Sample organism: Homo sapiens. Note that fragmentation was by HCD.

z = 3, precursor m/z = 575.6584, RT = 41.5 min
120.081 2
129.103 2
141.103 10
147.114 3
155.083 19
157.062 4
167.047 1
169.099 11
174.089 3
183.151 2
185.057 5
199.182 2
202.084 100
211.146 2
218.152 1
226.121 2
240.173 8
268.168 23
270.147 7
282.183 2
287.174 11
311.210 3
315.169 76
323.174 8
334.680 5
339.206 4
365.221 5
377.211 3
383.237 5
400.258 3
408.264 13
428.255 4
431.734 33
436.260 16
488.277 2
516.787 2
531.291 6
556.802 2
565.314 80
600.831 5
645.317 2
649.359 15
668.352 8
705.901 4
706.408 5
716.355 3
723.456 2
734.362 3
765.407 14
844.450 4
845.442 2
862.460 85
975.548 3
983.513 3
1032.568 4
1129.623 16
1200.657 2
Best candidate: SNLLPAPGLPPHGQQAK
Confidence: firm, 99%
Modifications: none
Precursor error: +9.5 ppm
Matched intensity: 91%
Backbone bonds with an ion: 13 of 16
Organism: Homo sapiens
Precursor neutral mass: 1723.953 Da
Fragment ions:
129.103: y1-H2O
141.103: internal-PA-CO
147.114: y1
155.083: internal-PG
169.099: internal-PA
174.089: a2
183.151: internal-LP-CO
185.057: b2-NH3
202.084: b2
211.146: internal-LP
218.152: y2
226.121: internal-APG
268.168: internal-PGL
282.183: internal-LPA
287.174: a3
315.169: b3
323.174: internal-PAPG
334.680: y6++
339.206: internal-APGL
365.221: internal-PGLP
400.258: a4
428.255: b4
431.734: y8++
436.260: internal-PAPGL
488.277: y9++
516.787: y10++
531.291: y5
556.802: y11-NH3++
565.314: y11++
600.831: y12++
645.317: internal-PPHGQQ
649.359: y13++
668.352: y6
705.901: y14++
706.408: y14++ iso1
765.407: y7
862.460: y8
975.548: y9
1032.568: y10
1129.623: y11
1200.657: y12